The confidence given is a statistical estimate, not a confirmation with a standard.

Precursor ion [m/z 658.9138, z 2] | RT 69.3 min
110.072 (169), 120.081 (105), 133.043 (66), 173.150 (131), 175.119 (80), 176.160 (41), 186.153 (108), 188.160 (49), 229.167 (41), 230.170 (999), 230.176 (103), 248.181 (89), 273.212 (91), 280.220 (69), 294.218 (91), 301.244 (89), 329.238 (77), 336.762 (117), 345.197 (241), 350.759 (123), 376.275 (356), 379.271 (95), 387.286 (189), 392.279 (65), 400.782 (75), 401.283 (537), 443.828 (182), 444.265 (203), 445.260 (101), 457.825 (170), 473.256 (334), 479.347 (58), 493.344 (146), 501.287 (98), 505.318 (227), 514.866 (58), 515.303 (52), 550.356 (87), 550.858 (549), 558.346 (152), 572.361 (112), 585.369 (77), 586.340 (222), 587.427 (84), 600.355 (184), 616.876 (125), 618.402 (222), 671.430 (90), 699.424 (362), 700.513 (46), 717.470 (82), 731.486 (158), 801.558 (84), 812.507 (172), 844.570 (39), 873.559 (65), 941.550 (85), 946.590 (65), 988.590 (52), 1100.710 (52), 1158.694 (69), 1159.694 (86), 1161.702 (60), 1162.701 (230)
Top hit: [TMT6plex]-VDGVVLEK[TMT6plex]
ID confidence: high, 90%
Close rivals: [TMT6plex]-DQILLEK[TMT6plex] - very low, 10%
More than one peptide fits the precursor and some of the fragments.
Calculated monoisotopic mass: 1315.8117 Da
Bonds covered: 7 of 7
From protein: Prostaglandin F2 receptor negative regulator (PTGFRN, Q9P2B2)
Position in protein: 625-632
Neutral mass: 1315.813 Da
Order not fixed by the main ion series: none
Ion assignments (top candidate): 376.275 = y1; 505.318 = y2; 618.402 = y3; 717.470 = y4; 873.559 = y6; 988.590 = y7; 329.238 = b1; 444.265 = b2; 501.287 = b3; 600.355 = b4; 699.424 = b5; 812.507 = b6; 941.550 = b7; 301.244 = a1; 572.361 = a4; 671.430 = a5; 230.170 = tag ion

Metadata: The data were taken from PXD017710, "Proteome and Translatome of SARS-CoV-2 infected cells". The sample was obtained from Homo sapiens. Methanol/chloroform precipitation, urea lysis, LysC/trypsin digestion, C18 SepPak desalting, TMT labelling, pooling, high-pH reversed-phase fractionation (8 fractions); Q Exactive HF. Sample details: run type: fraction series; material: cells; fraction: 4. Protease for the digest: trypsin. The instrument in this experiment was Q Exactive HF; ions were fragmented by HCD.